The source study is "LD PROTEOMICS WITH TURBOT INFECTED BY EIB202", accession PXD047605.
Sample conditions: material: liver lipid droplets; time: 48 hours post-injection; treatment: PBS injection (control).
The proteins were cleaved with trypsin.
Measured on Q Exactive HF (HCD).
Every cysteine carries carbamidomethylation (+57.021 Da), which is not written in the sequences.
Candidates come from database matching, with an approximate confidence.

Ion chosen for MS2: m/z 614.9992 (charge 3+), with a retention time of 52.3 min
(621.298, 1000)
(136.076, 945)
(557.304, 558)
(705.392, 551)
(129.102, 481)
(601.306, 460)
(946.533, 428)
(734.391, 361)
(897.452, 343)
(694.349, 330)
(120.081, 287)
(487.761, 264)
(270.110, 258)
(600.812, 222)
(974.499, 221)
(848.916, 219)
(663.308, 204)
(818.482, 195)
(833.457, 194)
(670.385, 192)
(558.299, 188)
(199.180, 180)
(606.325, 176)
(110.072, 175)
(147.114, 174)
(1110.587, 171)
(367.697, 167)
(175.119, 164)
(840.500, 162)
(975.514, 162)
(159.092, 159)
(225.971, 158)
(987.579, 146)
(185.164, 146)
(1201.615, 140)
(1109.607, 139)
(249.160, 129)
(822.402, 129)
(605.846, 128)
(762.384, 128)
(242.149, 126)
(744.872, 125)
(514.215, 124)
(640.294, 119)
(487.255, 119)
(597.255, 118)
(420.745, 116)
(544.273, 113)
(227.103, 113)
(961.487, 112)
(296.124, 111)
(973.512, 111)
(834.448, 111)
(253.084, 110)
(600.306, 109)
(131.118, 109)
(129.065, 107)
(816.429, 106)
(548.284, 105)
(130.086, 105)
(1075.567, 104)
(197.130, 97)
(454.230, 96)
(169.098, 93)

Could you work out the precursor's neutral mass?
Subtract 1.00728 from the m/z and multiply the result by 3: 1841.976 Da.

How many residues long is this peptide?
Length: 15 residues.

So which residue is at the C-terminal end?
It is arginine (R).

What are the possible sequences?
1. KYNVTVIQYIGEIM(+15.99)R, 99%

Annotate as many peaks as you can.
Imm-Y (136.08); y1 (175.12); y6++ (367.70); y5-CH4SO (557.30); b5 (606.33); y5 (621.30); y6-CH4SO (670.39); b6 (705.39); y6 (734.39); b7 (818.48); y7-CH4SO (833.46); y7 (897.45); b8 (946.53); b9 (1109.61)

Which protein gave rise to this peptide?
long-chain-fatty-acid--CoA ligase (LOC118302352, A0A8D3AT93), residues 304 to 318; the same sequence is also encoded elsewhere (other genes: 2).

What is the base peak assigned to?
The identity of the m/z 621.298 peak is y5: the last 5 residues (GEIMR), charge 1+.